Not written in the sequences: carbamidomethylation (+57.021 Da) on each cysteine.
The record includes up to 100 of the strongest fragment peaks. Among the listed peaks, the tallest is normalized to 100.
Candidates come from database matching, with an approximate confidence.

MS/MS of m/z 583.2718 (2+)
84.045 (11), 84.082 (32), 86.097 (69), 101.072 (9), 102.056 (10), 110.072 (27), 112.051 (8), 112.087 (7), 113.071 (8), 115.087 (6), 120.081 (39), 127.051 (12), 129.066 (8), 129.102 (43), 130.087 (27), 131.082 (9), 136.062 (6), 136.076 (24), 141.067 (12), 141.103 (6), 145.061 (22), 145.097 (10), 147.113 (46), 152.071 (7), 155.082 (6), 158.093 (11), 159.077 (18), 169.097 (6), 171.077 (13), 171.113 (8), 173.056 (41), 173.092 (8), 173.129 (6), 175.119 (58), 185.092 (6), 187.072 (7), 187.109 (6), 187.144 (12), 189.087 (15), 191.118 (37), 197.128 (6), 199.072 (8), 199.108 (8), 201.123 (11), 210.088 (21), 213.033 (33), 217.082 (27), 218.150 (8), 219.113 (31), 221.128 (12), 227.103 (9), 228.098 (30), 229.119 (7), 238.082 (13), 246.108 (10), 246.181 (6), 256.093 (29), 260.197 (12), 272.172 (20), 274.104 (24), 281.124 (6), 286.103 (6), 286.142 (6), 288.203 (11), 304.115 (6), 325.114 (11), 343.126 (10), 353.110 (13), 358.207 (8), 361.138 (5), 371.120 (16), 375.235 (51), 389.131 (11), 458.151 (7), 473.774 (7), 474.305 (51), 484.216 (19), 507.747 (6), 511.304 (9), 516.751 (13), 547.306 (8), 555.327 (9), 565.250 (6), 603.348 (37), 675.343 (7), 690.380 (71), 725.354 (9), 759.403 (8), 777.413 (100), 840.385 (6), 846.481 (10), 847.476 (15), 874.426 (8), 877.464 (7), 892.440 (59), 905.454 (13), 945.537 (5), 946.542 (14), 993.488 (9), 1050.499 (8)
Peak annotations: imm. E-H2O = 84.05 | imm. L/I = 86.10 | imm. E = 102.06 | imm. R-NH3 = 112.09 | int GT-CO = 131.08 | int GT-H2O = 141.07 | a2 = 145.06 | y1-NH3 = 158.09 | int GT = 159.08 | int VS-H2O = 169.10 | b2 = 173.06 | int SI-CO = 173.13 | y1 = 175.12 | int VS = 187.11 | int TD-CO = 189.09 | int TD-H2O = 199.07 | int SI = 201.12 | int TD = 217.08 | int EV = 229.12 | a3 = 246.11 | b3-H2O = 256.09 | b3 = 274.10 | int TDS-H2O = 286.10 | y2 = 288.20 | int TDS = 304.12 | y3-NH3 = 358.21 | a4 = 361.14 | b4-H2O = 371.12 | y3 = 375.24 | b4 = 389.13 | b5-H2O = 458.15 | y4 = 474.31 | y10-H2O++ = 516.75 | y5 = 603.35 | y6 = 690.38 | y7-H2O = 759.40 | y7 = 777.41 | y8-H2O = 874.43 | y8 = 892.44 | y9 = 993.49 | y10 = 1050.50
Candidate: N(deam)GTDSSEVSIR
Certainty: 99%
Monoisotopic mass: 1164.5259 Da
Mass error: +2.7 ppm
Matched intensity: 52%
Backbone bonds with an ion: 10 of 10
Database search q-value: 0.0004
Source protein: K Homology domain-containing protein (vgln-1, Q17832)
Residues: 823-833
Organism: Caenorhabditis elegans

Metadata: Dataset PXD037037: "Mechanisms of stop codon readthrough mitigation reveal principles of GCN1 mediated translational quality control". Species listed for the study: Caenorhabditis elegans and Homo sapiens. The protease here was trypsin. MS instrument: Q Exactive HF | fragmentation: HCD.